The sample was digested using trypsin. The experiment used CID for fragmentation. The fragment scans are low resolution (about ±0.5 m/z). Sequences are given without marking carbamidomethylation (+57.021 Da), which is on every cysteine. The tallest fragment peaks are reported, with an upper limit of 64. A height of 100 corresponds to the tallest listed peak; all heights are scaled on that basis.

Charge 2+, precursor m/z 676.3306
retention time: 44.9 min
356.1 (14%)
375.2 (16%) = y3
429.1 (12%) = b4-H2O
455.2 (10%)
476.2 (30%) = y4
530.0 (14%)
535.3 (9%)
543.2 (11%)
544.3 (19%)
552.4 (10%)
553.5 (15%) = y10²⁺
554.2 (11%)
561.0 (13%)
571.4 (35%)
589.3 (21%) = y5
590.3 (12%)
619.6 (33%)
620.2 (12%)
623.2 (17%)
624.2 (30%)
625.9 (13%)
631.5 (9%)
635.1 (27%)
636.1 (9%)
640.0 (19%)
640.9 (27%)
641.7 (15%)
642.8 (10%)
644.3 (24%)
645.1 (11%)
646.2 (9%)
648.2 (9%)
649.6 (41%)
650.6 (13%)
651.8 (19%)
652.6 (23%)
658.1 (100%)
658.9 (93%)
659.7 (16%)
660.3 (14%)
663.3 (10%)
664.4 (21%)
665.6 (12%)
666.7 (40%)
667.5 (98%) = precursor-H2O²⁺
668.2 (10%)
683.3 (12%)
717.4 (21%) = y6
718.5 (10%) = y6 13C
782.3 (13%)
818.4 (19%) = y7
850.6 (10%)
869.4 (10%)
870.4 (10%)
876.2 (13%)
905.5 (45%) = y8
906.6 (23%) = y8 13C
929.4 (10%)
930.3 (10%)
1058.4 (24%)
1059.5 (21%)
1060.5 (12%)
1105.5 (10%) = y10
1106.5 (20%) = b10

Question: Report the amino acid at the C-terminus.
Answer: Arginine, symbol R.

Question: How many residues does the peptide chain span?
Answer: 12 amino acid residues.

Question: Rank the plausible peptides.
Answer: MDSLSTQLTEAR (99%)

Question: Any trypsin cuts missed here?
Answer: The peptide contains none.

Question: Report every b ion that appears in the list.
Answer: b10.

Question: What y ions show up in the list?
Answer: y3, y4, y5, y6, y7, y8 and y10.

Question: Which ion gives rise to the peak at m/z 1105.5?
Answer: At m/z 1105.5: y10, corresponding to the last 10 residues (SLSTQLTEAR), charge 1+.